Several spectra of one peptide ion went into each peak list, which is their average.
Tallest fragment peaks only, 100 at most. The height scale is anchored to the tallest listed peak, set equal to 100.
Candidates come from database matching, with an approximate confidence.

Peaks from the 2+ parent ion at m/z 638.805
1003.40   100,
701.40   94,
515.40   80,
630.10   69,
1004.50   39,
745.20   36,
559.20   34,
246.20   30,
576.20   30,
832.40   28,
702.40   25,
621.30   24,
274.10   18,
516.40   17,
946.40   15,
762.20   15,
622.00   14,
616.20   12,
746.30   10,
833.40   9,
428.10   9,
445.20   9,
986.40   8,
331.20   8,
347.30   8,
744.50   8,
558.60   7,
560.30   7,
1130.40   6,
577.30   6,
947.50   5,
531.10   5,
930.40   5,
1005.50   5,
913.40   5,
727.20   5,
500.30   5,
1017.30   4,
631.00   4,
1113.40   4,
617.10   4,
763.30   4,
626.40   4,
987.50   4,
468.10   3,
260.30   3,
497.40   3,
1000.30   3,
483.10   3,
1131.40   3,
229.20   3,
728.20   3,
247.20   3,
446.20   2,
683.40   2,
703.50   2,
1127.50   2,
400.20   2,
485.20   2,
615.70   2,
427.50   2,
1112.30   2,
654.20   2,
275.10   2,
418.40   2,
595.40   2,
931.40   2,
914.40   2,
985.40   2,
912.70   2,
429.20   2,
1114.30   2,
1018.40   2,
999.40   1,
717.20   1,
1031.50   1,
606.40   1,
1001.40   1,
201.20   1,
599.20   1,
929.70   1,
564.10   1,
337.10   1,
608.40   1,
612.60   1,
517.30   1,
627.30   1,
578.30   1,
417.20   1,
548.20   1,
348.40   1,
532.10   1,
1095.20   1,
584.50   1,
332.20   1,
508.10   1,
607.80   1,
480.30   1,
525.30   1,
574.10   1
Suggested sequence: C(+57.02)IGNMGEPASLK, 99%
Molecular formula: C52H89N15O18S2 | Bond coverage: 8 of 11 | From protein: Vitellogenin-2 (VTG2, P02845) | Order not shown by the fragments: C1-I2, G6-E7, P8-A9
Fragment matches: 1003.40 y_10; 701.40 y_7; 515.40 y_5; 630.10 p-H2O 2+; 1004.50 y_10 isotope; 745.20 b_7-NH3; 559.20 b_5-NH3; 246.20 a_2; 576.20 b_5; 832.40 y_8; 702.40 y_7 isotope; 274.10 b_2; 516.40 y_5 isotope; 946.40 y_9; 762.20 b_7; 616.20 b_6-NH3; 746.30 b_7-NH3 isotope; 833.40 y_8 isotope; 428.10 b_4-NH3; 445.20 b_4; 986.40 y_10-NH3; 331.20 b_3; 347.30 y_3; 560.30 b_5-NH3 isotope; 1130.40 b_11; 577.30 b_5 isotope; 947.50 y_9 isotope; 930.40 b_9; 913.40 b_9-NH3; 1017.30 b_10; 1113.40 b_11-NH3; 617.10 b_6-NH3 isotope; 763.30 b_7 isotope; 626.40 y_6-H2O; 987.50 y_10-NH3 isotope; 260.30 y_2; 1000.30 b_10-NH3; 1131.40 b_11 isotope; 446.20 b_4 isotope; 683.40 y_7-H2O; 931.40 b_9 isotope; 914.40 b_9-NH3 isotope; 429.20 b_4-NH3 isotope; 1114.30 b_11-NH3 isotope; 1018.40 b_10 isotope; 1001.40 b_10-NH3 isotope

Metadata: Species: Gallus gallus. How were the ions fragmented? By CID. Expect fragment mass errors of up to 0.5 m/z.